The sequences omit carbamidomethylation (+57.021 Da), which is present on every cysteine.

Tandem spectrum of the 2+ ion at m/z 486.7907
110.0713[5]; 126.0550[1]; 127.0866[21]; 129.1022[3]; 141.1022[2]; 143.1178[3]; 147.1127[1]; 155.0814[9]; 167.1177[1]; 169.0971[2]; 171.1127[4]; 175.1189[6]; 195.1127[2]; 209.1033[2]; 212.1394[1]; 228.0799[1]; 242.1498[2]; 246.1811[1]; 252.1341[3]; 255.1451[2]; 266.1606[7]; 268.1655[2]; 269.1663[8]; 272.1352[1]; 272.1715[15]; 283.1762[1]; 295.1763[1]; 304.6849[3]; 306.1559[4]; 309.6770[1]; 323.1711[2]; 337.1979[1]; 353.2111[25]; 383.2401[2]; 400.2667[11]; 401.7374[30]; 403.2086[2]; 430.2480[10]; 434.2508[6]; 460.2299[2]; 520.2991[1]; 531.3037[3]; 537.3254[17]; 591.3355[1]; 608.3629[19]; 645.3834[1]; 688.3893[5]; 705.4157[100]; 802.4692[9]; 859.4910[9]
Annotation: 705.42 = y6, 401.74 = y7++, 353.21 = y6++, 127.09 = int GP-CO, 608.36 = y5, 537.33 = y4, 272.17 = y2, 400.27 = y3, 430.25 = y8++, 155.08 = int GP, 802.47 = y7, 859.49 = y8, 269.17 = y4++, 266.16 = int HK, 175.12 = y1, 434.25 = int PAHK, 110.07 = imm(H), 688.39 = y6-NH3, 306.16 = int PAH, 171.11 = b2, 304.68 = y5++, 531.30 = int PPAHK, 252.13 = int GPP, 143.12 = a2, 255.15 = y2-NH3, 195.11 = int PP, 141.10 = int PA-CO, 323.17 = int GPPA, 209.10 = int AH, 403.21 = int PPAH, 268.17 = b3, 169.10 = int PA, 383.24 = y3-NH3, 167.12 = int PP-CO, 337.20 = int AHK, 520.30 = y4-NH3, 591.34 = y5-NH3
Putative IDs:
* LGPPAHKPR - high
Theoretical neutral mass: 971.5665 Da; Precursor mass error: +0.4 ppm; Bond coverage: 8 of 8; Protein: Lymphocyte antigen 6 complex locus protein G6f (LY6G6F, Q5SQ64); Residues: 289-297; Observed mass: 971.567 Da; Order not shown by the fragments: none

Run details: Organism(s): Homo sapiens. Experimental condition: clinical group: histologically normal; time: adult; material: platelets; extract: SDS-PAGE gel protein fractionation; method: gel fractionation, LTQ Orbitrap Velos; fraction: 19. The protease used was trypsin. Fragmented by HCD.